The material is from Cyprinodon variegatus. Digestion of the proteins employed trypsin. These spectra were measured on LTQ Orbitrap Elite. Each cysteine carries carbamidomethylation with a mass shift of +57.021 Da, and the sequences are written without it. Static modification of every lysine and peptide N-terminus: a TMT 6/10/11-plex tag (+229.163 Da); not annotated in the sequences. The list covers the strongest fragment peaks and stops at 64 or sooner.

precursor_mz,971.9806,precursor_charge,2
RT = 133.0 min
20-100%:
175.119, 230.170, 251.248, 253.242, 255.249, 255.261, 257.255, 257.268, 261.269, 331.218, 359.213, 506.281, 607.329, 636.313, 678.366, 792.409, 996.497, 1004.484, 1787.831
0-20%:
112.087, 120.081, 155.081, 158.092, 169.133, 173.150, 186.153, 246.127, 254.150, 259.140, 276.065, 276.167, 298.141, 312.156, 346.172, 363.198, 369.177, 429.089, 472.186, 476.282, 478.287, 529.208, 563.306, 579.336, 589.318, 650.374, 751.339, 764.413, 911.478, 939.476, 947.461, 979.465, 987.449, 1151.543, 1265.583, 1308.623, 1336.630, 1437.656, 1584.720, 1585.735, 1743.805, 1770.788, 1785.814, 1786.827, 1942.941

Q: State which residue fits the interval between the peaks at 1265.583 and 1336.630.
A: A gap of 71.047 fits alanine (A), residue mass 71.037.

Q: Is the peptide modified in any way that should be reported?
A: Modifications to report: none.

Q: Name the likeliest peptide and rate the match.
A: EFTANFGPVDCLSTR
Confidence: 0.99

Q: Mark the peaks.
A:
* 112.087 = imm(R-NH3)
* 120.081 = imm(F)
* 155.081 = internal GP
* 158.092 = y_1-NH3
* 175.119 = y_1
* 230.170 = intact tag
* 254.150 = internal GPV
* 259.140 = y_2-NH3
* 276.065 = internal DC
* 276.167 = y_2
* 312.156 = internal PVD
* 331.218 = a_1
* 346.172 = y_3-NH3
* 359.213 = b_1
* 363.198 = y_3
* 369.177 = internal GPVD
* 472.186 = internal PVDC
* 476.282 = y_4
* 478.287 = a_2
* 506.281 = b_2
* 579.336 = a_3
* 589.318 = b_3-H2O
* 607.329 = b_3
* 636.313 = y_5
* 650.374 = a_4
* 678.366 = b_4
* 751.339 = y_6
* 764.413 = a_5
* 792.409 = b_5
* 911.478 = a_6
* 939.476 = b_6
* 947.461 = y_8
* 979.465 = b_7-NH3
* 987.449 = y_9-NH3
* 996.497 = b_7
* 1004.484 = y_9
* 1151.543 = y_10
* 1265.583 = y_11
* 1336.630 = y_12
* 1942.941 = p

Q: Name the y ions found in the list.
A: y1, y2, y3, y4, y5, y6, y8, y9, y10, y11 and y12.

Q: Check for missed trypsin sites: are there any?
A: Missed cleavages: none.

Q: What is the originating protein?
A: Pyruvate carboxylase (A0A3Q2FYH2), residues 1023 to 1037.